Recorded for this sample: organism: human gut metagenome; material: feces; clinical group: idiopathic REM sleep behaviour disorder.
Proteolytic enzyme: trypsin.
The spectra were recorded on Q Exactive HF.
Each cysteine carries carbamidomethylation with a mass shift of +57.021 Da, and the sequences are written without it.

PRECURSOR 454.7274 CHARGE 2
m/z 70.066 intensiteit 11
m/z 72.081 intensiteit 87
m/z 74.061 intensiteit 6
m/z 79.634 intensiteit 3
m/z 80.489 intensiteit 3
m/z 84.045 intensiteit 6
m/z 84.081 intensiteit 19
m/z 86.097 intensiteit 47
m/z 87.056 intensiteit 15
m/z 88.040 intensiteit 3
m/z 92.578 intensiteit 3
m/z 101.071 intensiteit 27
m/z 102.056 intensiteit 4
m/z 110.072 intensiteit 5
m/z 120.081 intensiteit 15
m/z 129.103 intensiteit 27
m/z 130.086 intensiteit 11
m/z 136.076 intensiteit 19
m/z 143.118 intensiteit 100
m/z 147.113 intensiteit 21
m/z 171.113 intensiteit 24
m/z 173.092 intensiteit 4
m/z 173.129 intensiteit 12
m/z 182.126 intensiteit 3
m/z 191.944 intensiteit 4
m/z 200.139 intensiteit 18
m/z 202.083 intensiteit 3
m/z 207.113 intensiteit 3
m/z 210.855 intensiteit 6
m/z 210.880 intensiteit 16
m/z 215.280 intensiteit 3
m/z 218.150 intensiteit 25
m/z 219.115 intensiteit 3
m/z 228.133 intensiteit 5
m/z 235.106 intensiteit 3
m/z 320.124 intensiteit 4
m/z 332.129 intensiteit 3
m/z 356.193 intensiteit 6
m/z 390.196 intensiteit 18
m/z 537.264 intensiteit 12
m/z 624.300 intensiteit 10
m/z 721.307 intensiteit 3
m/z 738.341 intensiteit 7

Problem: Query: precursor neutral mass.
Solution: Taking the proton mass 1.00728 off the m/z and then multiplying by 2 gives 907.440 Da.

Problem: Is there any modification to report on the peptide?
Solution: No.

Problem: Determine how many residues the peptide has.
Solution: A total of 9 residues.

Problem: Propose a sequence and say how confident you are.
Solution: AVNSFGDAK 0.99

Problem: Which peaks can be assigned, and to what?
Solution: 72.081 [imm. V]; 84.081 [imm. K-NH3]; 87.056 [imm. N]; 88.040 [imm. D]; 120.081 [imm. F]; 129.103 [y1-H2O]; 130.086 [y1-NH3]; 143.118 [a2]; 147.113 [y1]; 171.113 [b2]; 200.139 [y2-H2O]; 202.083 [int(NS)]; 207.113 [int(SF-CO)]; 218.150 [y2]; 235.106 [int(SF)]; 320.124 [int(FGD)]; 390.196 [y4]; 537.264 [y5]; 624.300 [y6]; 721.307 [y7-NH3]; 738.341 [y7]

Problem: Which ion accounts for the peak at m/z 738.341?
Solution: Peak m/z 738.341 -> y7: the last 7 residues (NSFGDAK), charge 1+.

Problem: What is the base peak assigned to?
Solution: That's a2 at m/z 143.118, in other words the first 2 residues (AV), charge 1+, minus CO.

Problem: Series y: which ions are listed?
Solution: y1, y2, y4, y5, y6 and y7.

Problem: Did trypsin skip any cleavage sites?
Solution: No missed cleavages.